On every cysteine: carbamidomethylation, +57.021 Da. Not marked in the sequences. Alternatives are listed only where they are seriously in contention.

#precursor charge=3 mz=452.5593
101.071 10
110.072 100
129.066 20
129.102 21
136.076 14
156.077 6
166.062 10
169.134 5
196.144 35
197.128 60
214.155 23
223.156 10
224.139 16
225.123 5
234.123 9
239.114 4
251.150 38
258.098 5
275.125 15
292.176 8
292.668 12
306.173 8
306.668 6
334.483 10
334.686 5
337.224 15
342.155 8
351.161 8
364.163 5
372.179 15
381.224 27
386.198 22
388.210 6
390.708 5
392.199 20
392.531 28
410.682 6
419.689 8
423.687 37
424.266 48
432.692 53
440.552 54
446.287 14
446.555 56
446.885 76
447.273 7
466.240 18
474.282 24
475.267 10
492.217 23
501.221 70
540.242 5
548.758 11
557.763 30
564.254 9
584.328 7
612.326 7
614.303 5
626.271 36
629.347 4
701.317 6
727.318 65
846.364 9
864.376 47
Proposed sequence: QILHHTCQRY
Probability: 99%
Molecular formula: C58H90N20O16S
Calculated monoisotopic mass: 1354.6564 Da
Intensity explained: 65%
Backbone bonds with an ion: 7 of 9
From protein: Syntaxin-binding protein 6 (STXBP6, Q8NFX7)
Taxon: Homo sapiens
Labelled peaks:
110.072	Imm-H
446.885	precursor-17^3
501.221	y7^2
727.318	y5
446.555	precursor-18^3
432.692	y6^2
864.376	y6
251.150	int. LH
423.687	y6-18^2
626.271	y4
557.763	y8^2
474.282	b4-18
214.155	a2
492.217	y7-18^2
466.240	y3
224.139	b2-18
337.224	b3-18
275.125	int. HH
372.179	y8^3
136.076	Imm-Y
548.758	y8-18^2
223.156	int. LH-28
334.483	y7^3
475.267	b4-17
101.071	a1
846.364	y6-18
306.173	b5-18^2
612.326	b5-17
306.668	b5-17^2
388.210	int. LHH
614.303	y9^2
225.123	b2-17
364.163	y5^2
239.114	int. HT
629.347	b5

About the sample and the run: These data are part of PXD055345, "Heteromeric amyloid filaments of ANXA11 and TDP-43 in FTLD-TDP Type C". The sample was sourced from Homo sapiens. Experimental condition: material: prefrontal cortex, sarkosyl-insoluble filament extract; clinical group: FTLD-TDP type C; extract: sarkosyl-insoluble, chymotrypsin digest; fraction: 4. The sample was digested using chymotrypsin. MS instrument: Q Exactive Plus | fragmentation: HCD.